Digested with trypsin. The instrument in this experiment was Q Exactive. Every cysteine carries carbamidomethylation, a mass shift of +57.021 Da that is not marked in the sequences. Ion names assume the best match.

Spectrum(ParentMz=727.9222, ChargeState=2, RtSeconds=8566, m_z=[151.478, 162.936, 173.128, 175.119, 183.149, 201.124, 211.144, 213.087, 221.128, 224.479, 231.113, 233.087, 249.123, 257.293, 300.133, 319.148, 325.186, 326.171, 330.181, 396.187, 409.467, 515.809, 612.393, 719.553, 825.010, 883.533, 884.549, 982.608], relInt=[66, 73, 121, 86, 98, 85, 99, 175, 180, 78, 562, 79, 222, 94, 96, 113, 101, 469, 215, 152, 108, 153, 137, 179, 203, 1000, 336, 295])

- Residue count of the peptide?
  It contains 13 residues.

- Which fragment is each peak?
  m/z 175.119: y1
m/z 213.087: b2
m/z 325.186: internal-PNL
m/z 326.171: b3
m/z 883.533: y8
m/z 982.608: y9

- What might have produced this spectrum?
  {"DPLFVLSAPNLLR": "confident"}